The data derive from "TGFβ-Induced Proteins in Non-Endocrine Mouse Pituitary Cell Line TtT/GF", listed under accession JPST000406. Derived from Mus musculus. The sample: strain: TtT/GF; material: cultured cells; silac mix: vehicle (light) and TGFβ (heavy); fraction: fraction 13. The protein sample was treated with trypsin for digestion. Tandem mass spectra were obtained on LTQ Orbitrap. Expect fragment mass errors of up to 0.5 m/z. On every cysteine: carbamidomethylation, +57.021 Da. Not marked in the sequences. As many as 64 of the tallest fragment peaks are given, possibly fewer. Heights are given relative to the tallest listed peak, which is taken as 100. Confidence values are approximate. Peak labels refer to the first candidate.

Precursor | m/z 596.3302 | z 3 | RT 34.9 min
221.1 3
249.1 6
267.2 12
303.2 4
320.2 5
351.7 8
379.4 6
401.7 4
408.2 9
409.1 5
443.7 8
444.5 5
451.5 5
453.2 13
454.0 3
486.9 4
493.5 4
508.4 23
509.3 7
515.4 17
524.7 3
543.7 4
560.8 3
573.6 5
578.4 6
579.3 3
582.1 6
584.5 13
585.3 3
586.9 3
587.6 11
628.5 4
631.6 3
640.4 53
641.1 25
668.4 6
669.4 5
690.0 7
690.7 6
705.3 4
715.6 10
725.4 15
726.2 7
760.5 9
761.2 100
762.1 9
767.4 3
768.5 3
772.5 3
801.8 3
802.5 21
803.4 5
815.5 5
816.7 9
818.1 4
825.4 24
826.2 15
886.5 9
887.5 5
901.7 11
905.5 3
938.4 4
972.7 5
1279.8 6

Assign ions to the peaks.
379.4 [y3 +PEK[Label:13C(6)]]; 628.5 [y5 +SR[Label:13C(6)]]; 715.6 [y6 +S]; 802.5 [y7 +S]; 901.7 [y8 +V]; 451.5 [y8++]; 972.7 [y9 +A]; 486.9 [y9++]; 1279.8 [y12 +PPL]; 640.4 [y12++]; 690.0 [y13++ +V]; 725.4 [y14++ +A]; 761.2 [y15++ +A]; 825.4 [y16++ +E]; 267.2 [b2 +HE]; 508.4 [b5 +AAV]; 351.7 [b7++ +PP]; 815.5 [b8 +L]; 408.2 [b8++]; 886.5 [b9 +A]; 443.7 [b9++]; 493.5 [b10++ +V]; 818.1 [b16++]; 816.7 [y16-H2O++]; 249.1 [b2-H2O]; 320.2 [b3-H2O]; 509.3 [b5 iso1]; 803.4 [y7 iso1]; 887.5 [b9 iso1]

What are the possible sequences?
* HEAAVPPLAVSSSR[Label:13C(6)]PEK[Label:13C(6)] 99%